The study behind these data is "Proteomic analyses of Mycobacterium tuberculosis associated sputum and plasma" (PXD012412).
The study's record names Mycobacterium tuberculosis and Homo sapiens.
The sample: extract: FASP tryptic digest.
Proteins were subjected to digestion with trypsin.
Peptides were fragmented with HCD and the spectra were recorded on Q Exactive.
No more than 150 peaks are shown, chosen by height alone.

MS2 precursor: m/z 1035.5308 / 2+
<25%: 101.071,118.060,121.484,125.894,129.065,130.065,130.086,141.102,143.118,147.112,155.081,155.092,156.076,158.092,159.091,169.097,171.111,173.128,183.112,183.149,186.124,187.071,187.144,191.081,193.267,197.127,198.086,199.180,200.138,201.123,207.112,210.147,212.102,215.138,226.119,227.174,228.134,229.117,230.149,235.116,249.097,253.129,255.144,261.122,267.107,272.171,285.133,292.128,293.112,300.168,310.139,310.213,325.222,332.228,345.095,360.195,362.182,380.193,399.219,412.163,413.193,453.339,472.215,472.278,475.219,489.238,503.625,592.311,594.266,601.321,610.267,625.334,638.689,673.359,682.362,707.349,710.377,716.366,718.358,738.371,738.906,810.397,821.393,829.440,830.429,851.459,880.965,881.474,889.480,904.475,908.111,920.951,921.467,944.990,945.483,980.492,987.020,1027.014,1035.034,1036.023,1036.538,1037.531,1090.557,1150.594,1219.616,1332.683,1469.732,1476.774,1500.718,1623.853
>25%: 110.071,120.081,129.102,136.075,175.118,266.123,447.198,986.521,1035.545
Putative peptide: TKLEEHLEGIVNIFHQY
ID confidence: 99%
Runners-up: nothing close
Mods: none | Elemental formula: C95H144N24O28 | Theoretical neutral mass: 2069.0582 Da | Bond coverage: 14 of 16 | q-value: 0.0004 | Peptide ends: one end was not made by the enzyme
Marked peaks:
  310.139 y2
  447.198 y3
  594.266 y4
  707.349 y5
  821.393 y6
  1090.557 y9
  1219.616 y10
  1332.683 y11
  1469.732 y12
  920.951 y15^2
  230.149 b2
  472.278 b4
  601.321 b5
  738.371 b6
  851.459 b7
  980.492 b8
  1037.531 b9
  1150.594 b10
  625.334 b11^2
  682.362 b12^2
  1476.774 b13
  738.906 b13^2
  1623.853 b14
  880.965 b15^2
  944.990 b16^2
  292.128 y2-18
  293.112 y2-17
  325.222 b3-18
  673.359 b12-18^2
  710.377 a6
  1027.014 prec-17^2
  143.118 internal-GI-28
  171.111 internal-GI
  187.071 internal-EG
  200.138 internal-NI-28
  228.134 internal-NI
  249.097 internal-EH-18
  266.123 internal-HQ
  267.107 internal-EH
  285.133 internal-FH
  362.182 internal-EHL-18
  380.193 internal-EHL
  413.193 internal-FHQ
  101.071 imm. Q
  110.071 imm. H
  120.081 imm. F
  136.075 imm. Y
  881.474 b15^2 isotope